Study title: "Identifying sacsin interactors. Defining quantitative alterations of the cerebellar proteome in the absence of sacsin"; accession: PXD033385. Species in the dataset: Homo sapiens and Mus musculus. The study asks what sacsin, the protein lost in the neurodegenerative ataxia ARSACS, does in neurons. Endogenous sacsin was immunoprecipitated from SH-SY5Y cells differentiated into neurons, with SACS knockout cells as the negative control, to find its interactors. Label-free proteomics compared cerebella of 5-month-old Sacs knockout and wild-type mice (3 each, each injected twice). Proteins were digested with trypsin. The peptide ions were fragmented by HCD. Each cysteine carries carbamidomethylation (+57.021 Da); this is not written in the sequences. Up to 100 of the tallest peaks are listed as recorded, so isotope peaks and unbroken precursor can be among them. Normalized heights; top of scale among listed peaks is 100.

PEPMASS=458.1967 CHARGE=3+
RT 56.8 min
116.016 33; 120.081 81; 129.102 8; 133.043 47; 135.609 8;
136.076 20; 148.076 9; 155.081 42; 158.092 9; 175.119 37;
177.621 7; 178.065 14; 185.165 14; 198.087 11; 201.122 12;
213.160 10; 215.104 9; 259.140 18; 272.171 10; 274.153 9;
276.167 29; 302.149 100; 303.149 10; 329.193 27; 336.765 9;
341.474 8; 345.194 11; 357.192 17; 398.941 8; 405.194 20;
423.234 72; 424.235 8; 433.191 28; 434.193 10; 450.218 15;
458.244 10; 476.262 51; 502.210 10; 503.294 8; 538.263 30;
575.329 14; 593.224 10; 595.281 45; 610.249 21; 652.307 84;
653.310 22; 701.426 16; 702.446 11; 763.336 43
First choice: PGFMCQGGDFTR (99%)
Modified residues: only the fixed ones
Calculated monoisotopic mass: 1371.5700 Da
Precursor error: -1.3 ppm
Share of listed intensity explained: 65%
Cleavages seen: 10 of 11
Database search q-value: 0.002
Precursor neutral mass: 1371.568 Da
Termini: one end was not made by the enzyme
Identified fragments: 120.08 -> imm(F); 133.04 -> imm(C(cam)); 155.08 -> b2; 158.09 -> y1-NH3; 175.12 -> y1; 259.14 -> y2-NH3; 274.15 -> a3; 276.17 -> y2; 302.15 -> b3; 303.15 -> b3 isotope; 405.19 -> a4; 423.23 -> y3; 424.24 -> y3 isotope; 433.19 -> b4; 434.19 -> b4 isotope; 538.26 -> y4; 593.22 -> b5; 595.28 -> y5; 652.31 -> y6; 653.31 -> y6 isotope; 763.34 -> y7-NH3